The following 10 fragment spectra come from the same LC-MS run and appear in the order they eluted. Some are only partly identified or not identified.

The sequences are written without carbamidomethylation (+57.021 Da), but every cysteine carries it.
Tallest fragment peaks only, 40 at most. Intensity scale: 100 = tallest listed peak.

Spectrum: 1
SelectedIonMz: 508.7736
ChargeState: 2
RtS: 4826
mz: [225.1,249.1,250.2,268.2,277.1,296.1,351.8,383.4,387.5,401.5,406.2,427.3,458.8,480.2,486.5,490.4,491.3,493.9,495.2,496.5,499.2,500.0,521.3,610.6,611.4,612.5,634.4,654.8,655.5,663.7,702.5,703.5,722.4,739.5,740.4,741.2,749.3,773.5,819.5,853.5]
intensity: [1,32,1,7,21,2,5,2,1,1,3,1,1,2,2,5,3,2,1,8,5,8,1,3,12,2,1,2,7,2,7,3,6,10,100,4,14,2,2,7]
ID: YLEDIDLK[Label:13C(6)15N(2)]
ID confidence: very strong, 99%
Matched intensity: 72%; Precursor neutral mass: 1015.533 Da
Fragment ions: [(740.4, "y6"), (249.1, "a2"), (277.1, "b2"), (749.3, "b6"), (611.4, "y5"), (500.0, "prec-H2O^2"), (853.5, "y7"), (268.2, "y2"), (722.4, "y6-H2O"), (406.2, "b3"), (383.4, "y3"), (612.5, "y5 13C"), (521.3, "b4")]

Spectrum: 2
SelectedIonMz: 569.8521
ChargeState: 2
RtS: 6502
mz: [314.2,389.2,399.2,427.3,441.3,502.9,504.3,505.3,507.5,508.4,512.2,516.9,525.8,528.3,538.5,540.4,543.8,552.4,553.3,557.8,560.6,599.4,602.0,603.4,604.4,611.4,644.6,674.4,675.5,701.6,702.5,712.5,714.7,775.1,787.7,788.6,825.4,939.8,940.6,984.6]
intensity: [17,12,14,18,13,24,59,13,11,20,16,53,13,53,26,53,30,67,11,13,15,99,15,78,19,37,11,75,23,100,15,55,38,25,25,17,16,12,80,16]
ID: VVDLLAPYIK[Label:13C(6)15N(2)]
ID confidence: very strong, 99%
Matched intensity: 35%; Precursor neutral mass: 1137.690 Da
Fragment ions: [(599.4, "y5"), (940.6, "y8"), (712.5, "y6"), (528.3, "y4"), (540.4, "b5"), (611.4, "b6"), (427.3, "b4"), (314.2, "b3"), (984.6, "b9"), (825.4, "y7"), (399.2, "a4")]

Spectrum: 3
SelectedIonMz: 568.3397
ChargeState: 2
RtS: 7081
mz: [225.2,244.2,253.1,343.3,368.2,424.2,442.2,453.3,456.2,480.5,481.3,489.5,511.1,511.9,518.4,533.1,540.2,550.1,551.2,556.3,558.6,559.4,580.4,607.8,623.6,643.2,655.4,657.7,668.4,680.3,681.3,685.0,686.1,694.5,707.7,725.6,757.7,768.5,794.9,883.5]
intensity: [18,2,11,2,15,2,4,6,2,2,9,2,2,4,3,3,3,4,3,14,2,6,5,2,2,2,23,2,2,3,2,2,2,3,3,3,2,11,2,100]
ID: [Delta:H(2)C(2)]-LIDIVNPTPK
ID confidence: moderate, 75%
Precursor neutral mass: 1134.665 Da
Fragment ions: [(883.5, "y8"), (655.4, "y6"), (225.2, "a2"), (368.2, "b3"), (556.3, "y5"), (253.1, "b2"), (768.5, "y7"), (481.3, "b4"), (453.3, "a4"), (559.4, "prec-H2O^2"), (580.4, "b5"), (694.5, "b6"), (244.2, "y2")]

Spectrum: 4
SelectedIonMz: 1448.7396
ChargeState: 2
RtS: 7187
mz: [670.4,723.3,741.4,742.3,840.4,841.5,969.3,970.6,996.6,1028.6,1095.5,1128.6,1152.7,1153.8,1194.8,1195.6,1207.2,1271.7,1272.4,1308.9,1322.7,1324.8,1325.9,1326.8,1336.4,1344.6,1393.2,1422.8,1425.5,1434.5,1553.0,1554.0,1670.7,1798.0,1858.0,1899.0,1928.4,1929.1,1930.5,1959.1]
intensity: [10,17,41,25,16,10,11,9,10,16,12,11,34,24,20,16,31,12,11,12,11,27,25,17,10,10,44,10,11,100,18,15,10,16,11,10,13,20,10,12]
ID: [Delta:H(2)C(2)]-SLEEGQAVEFEVVEGDRGPQAANVVKL
ID confidence: very weak, 35%
Precursor neutral mass: 2895.465 Da
Fragment ions: [(741.4, "b7"), (1152.7, "y11"), (1324.8, "y13"), (1325.9, "y13 13C"), (742.3, "b7 13C"), (1153.8, "y11 13C"), (1553.0, "y15"), (723.3, "b7-H2O"), (840.4, "b8"), (1554.0, "y15 13C"), (969.3, "b9"), (841.5, "b8 13C"), (996.6, "y10"), (670.4, "b6"), (1344.6, "b12")]

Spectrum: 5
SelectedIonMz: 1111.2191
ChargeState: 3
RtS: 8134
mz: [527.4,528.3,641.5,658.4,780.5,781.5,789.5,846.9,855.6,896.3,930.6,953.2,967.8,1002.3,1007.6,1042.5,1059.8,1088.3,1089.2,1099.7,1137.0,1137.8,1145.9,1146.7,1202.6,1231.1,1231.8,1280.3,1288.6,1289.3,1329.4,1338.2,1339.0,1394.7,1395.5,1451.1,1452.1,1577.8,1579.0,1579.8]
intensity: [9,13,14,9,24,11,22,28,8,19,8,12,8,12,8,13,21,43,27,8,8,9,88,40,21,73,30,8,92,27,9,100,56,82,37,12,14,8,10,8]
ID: QGDMIIVDGLNGDVIVN[Deamidated]PTEDELIAYQDKR
ID confidence: weak, 40%
Lower-ranked matches: QGDMIIVDGLN[Deamidated]GDVIVNPTEDELIAYQDKR (very weak, 30%); QGDMIIVDGLNGDVIVNPTEDELIAYQ[Deamidated]DKR (very weak, 10%)
Positional isomers that this scan does not fully resolve.
Precursor neutral mass: 3330.635 Da
Fragment ions under the best match: [(1288.6, "y23^2"), (1145.9, "y20^2"), (1394.7, "y25^2"), (1231.1, "y22^2"), (1088.3, "y19^2"), (846.9, "y14^2"), (780.5, "y6"), (789.5, "y13^2"), (1059.8, "y18^2"), (896.3, "y15^2"), (528.3, "y4-H2O or b5-NH3"), (1042.5, "b10"), (1002.3, "y17^2"), (953.2, "y16^2"), (1451.1, "y26^2"), (781.5, "y6 13C"), (658.4, "b6"), (1577.8, "y13"), (855.6, "b8-NH3")]

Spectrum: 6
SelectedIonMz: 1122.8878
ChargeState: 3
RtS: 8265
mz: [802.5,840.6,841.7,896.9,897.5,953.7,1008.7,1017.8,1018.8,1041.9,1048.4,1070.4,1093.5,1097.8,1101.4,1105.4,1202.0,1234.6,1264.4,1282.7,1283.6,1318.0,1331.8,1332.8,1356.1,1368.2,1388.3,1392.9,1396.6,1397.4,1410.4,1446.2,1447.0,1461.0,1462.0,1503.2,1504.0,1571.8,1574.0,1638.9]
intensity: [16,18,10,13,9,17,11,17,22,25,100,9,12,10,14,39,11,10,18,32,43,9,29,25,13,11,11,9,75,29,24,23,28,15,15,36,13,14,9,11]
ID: SHHNVGGLPEDMEFELIEPINTLFKDEVR selected as M+1
ID confidence: moderate, 80%
Lower-ranked matches: SHHNVGGLPEDMEFELIEPIN[Deamidated]TLFKDEVR (very weak, 10%)
A deamidated peptide is hard to tell from a heavier isotope of the unmodified one.
Precursor neutral mass: 3365.642 Da (M+1 peak)
Fragment ions under the best match: [(1396.6, "y24^2"), (1503.2, "y26^2"), (1282.7, "y21^2"), (1331.8, "y11"), (1332.8, "y11 13C"), (1446.2, "y25^2"), (840.6, "b15^2"), (953.7, "b17^2"), (802.5, "b8"), (1462.0, "y12 13C"), (1461.0, "y12"), (1571.8, "y27^2"), (896.9, "b16^2"), (1368.2, "y23^2"), (1234.6, "y10 or y20^2"), (1574.0, "y13")]

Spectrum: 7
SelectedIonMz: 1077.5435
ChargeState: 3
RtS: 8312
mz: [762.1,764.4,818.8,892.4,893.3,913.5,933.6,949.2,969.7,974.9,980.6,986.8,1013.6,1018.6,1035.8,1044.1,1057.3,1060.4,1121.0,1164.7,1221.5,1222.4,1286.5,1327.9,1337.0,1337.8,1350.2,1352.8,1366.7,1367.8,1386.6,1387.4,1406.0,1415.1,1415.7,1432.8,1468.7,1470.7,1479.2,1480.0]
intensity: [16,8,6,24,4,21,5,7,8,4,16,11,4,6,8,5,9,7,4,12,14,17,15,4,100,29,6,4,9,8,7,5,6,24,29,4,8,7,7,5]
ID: [Delta:H(2)C(2)]-TFQGVTEDSTNEIFLRPETAQGIFVNYK
ID confidence: very weak, 35%
Precursor neutral mass: 3229.609 Da
Fragment ions: [(1337.0, "y23^2"), (1415.1, "y25^2"), (892.4, "y15^2"), (762.1, "y13^2"), (1286.5, "y22^2"), (1221.5, "y21^2"), (1366.7, "y12"), (1367.8, "y12 13C")]

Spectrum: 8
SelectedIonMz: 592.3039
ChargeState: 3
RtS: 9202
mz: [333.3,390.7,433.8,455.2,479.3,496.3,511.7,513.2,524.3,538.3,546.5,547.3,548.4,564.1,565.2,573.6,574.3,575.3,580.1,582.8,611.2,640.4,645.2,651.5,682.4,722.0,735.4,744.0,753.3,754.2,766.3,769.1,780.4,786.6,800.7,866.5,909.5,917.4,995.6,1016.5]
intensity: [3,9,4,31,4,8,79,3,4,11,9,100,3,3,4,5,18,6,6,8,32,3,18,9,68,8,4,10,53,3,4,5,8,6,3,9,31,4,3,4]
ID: [Delta:H(2)C(2)]-MIAPVLEELAADYEGK
ID confidence: moderate, 70%
Precursor neutral mass: 1773.890 Da
Fragment ions: [(547.3, "b10^2"), (511.7, "b9^2"), (682.4, "y6"), (753.3, "y7"), (611.2, "y5"), (455.2, "b8^2"), (909.5, "b8"), (538.3, "b5"), (744.0, "y14-H2O^2"), (390.7, "b7^2"), (866.5, "y8"), (651.5, "b6"), (722.0, "b13^2"), (582.8, "b11^2"), (780.4, "b7"), (496.3, "y4"), (786.6, "b14^2"), (479.3, "y4-NH3"), (735.4, "y7-H2O"), (433.8, "y8^2"), (640.4, "b12^2"), (333.3, "y3"), (754.2, "y7 13C")]

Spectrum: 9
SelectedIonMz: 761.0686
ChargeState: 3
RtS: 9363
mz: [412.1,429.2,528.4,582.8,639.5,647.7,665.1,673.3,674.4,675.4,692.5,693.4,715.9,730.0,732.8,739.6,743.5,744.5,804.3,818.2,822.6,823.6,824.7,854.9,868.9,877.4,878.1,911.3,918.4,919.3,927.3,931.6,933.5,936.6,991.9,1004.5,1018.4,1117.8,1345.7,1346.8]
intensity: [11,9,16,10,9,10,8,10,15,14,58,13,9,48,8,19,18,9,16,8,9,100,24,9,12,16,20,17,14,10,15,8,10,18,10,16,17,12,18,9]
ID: DALEVFEEAINNIMPVLEVK[Label:13C(6)15N(2)]
ID confidence: very strong, 99%
Matched intensity: 65%; Precursor neutral mass: 2280.184 Da
Fragment ions: [(823.6, "y7"), (692.5, "y6"), (730.0, "b13^2"), (824.7, "y7 13C"), (739.6, "y13^2"), (1345.7, "b12"), (936.6, "y8"), (528.4, "b5"), (1004.5, "b9"), (877.4, "y15^2"), (804.3, "y14^2"), (927.3, "y16^2"), (693.4, "y6 13C"), (673.3, "b12^2"), (582.8, "y10^2"), (991.9, "y17^2"), (933.5, "b8"), (429.2, "b4"), (1346.8, "b12 13C"), (639.5, "y11^2")]

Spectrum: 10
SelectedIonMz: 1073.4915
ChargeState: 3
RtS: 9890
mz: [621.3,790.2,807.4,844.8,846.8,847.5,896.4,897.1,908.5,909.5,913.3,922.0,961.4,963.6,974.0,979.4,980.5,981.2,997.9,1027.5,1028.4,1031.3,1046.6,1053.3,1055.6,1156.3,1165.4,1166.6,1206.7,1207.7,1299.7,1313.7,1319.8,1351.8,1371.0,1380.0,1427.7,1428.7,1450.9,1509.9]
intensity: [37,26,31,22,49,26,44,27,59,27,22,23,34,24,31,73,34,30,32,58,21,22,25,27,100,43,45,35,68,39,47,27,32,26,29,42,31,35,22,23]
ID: VTDADFDSKVESGVQ[Deamidated]LVDFWATWCGPCK
ID confidence: moderate, 65%
Precursor neutral mass: 3217.453 Da
Fragment ions: [(979.4, "y8 or b9"), (1206.7, "b22^2"), (908.5, "y7"), (1027.5, "b19^2"), (846.8, "b16^2"), (1299.7, "b23^2"), (1165.4, "y9"), (896.4, "b17^2"), (1156.3, "b21^2"), (1380.0, "b24^2"), (621.3, "y5"), (961.4, "b9-H2O or y8-H2O"), (807.4, "y6"), (1427.7, "y11"), (1371.0, "b24-H2O^2 or b24-NH3^2"), (909.5, "y7 13C"), (790.2, "y20^3 or b15^2"), (1509.9, "y26^2")]

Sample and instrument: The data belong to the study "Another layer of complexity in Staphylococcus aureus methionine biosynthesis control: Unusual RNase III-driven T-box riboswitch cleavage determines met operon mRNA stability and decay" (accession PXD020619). This one is from Staphylococcus aureus subsp. aureus str. Newman. Digestion was done with trypsin. MS2 fragmentation method: CID. The fragment scans are low resolution (about ±0.5 m/z).